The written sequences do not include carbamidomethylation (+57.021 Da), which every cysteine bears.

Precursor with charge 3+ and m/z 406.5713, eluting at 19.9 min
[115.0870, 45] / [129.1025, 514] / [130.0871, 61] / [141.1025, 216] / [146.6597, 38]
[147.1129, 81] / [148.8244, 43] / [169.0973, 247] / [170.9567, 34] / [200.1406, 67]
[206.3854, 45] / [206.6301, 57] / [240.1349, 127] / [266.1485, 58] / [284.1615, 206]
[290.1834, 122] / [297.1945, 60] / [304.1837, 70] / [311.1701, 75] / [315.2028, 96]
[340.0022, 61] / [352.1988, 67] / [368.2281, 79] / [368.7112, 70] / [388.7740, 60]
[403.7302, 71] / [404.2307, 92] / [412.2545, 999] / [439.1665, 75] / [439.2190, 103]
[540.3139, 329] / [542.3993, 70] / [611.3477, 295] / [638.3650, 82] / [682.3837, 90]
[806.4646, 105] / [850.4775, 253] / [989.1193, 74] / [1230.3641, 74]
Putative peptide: PAAKPAAAGAPPAK
Confidence in the match: 99%
Mods: none
Calculated mass: 1216.6928 Da
Precursor mass error: -0.6 ppm
Matched intensity: 74%
Backbone bonds with an ion: 9 of 13
Protein match: Myosin light chain 6B (MYL6B, P14649)
Location: 20-33
Organism: Homo sapiens
Observed mass: 1216.692 Da
Assigned peaks: 147.1129 is y1, 315.2028 is y3, 412.2545 is y4, 206.6301 is y4^2, 540.3139 is y6, 611.3477 is y7, 682.3837 is y8, 850.4775 is y10, 169.0973 is b2, 240.1349 is b3, 368.2281 is b4, 304.1837 is b7^2, 806.4646 is b10, 403.7302 is b10^2, 129.1025 is y1-H2O, 130.0871 is y1-NH3, 200.1406 is y2-H2O, 297.1945 is y3-H2O, 141.1025 is a2, 266.1485 is int APP, 311.1701 is int PAAA

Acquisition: Organism(s): Homo sapiens. The sample was digested using trypsin. The peptide ions were fragmented by HCD.